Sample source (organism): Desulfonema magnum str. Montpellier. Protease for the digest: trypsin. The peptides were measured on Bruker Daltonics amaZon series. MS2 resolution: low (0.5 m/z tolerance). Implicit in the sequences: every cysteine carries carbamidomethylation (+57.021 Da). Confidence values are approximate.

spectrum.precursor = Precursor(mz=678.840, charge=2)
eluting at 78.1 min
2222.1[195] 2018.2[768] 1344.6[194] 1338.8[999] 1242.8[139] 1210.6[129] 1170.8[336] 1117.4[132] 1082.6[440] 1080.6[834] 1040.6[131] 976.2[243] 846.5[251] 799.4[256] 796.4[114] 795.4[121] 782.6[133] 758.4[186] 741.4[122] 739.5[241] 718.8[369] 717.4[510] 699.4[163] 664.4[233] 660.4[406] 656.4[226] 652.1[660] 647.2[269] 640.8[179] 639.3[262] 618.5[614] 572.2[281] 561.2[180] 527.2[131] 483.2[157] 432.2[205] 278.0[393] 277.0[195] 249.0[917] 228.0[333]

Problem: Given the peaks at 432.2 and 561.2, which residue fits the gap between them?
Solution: Observed 129.0, residue mass 129.0, matched to glutamate (E).

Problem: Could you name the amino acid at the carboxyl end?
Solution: Lysine, symbol K.

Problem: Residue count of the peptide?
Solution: Its length is 12 residues.

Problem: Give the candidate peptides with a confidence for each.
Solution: YIAYEVGEDAVK (99%)

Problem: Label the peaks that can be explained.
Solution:
432.2 → y4
483.2 → a4
561.2 → y5
618.5 → y6
699.4 → y7-H2O
717.4 → y7
739.5 → b6
846.5 → y8
1040.6 → b9
1080.6 → y10
1210.6 → b11